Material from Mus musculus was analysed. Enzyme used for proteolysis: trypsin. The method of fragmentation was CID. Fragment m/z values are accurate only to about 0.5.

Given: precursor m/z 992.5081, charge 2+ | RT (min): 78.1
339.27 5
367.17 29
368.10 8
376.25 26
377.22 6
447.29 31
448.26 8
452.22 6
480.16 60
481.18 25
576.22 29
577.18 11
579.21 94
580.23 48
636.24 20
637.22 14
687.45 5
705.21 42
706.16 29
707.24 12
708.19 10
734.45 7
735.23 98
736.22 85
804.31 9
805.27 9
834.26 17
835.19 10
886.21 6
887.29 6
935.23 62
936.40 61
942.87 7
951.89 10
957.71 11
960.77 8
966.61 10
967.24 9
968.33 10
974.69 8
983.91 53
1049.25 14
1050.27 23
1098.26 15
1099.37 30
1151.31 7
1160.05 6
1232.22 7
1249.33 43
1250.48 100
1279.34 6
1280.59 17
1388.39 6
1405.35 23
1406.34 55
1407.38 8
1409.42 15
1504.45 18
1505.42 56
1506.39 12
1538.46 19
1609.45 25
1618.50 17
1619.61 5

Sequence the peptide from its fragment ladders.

Precursor record: m/z 992.5081 | charge 2+ | neutral mass 1983.002 Da.

y series, C-terminal residue first, counted from water plus a proton (19.018):
y1 376.25: +357.23 = K(+229.16)
y2 447.29: +71.04 = A
y3 576.22: +128.93 = E
y4 705.21: +128.99 = E
y5 834.26: +129.05 = E
y6 935.23: +100.97 = T
y7 1098.26: +163.03 = Y
y(n) 1249.33: +151.07 = a stretch of undetermined residues
y(n) 1405.35: +156.02 = tentatively R, or G + V, order unknown
y(n) 1504.45: +99.10 = V
From: last y ion; to: whole peptide (MH+); difference: 479.56 = tentatively H + L/I, or S + Y, after taking off the terminal +229.16, order unknown

Starting from a proton (1.007), the b series reads from the N-terminus:
b1 367.17: +366.16 = H with the terminal +229.16
b2 480.16: +112.99 = L/I
b3 579.21: +99.05 = V
b4 636.24: +57.03 = G
b5 735.23: +98.99 = V
b(n) 886.21: +150.98 = a stretch of undetermined residues
b(n) 1049.25: +163.04 = Y
b(n) 1279.34: +230.09 = tentatively D + D, or E + T, or M + V, order unknown

Together the steps give [TMT6plex]-HLVGV<gap 150.98>YTEEEAK[TMT6plex], with each open stretch written as its mass. Read L as L or I.

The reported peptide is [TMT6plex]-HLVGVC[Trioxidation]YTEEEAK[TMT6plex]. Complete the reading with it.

C[Trioxidation] weighs 150.994, for the gap of 150.98.
Calculated mass 1983.002 Da; observed 1983.002 Da.

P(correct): 0.90
Labelled peaks:
y1: 376.25
y2: 447.29
y3: 576.22
y4: 705.21
y5: 834.26
y6: 935.23
y7: 1098.26
y8: 1249.33
y10: 1405.35
y11: 1504.45
b1: 367.17
b2: 480.16
b3: 579.21
b4: 636.24
b5: 735.23
b6: 886.21
b7: 1049.25
b9: 1279.34
y8-17: 1232.22
y10-17: 1388.39
a1: 339.27
a2: 452.22
b1 iso1: 368.10
y1 iso1: 377.22
y2 iso1: 448.26
b2 iso1: 481.18
y3 iso1: 577.18
b3 iso1: 580.23
y5 iso1: 835.19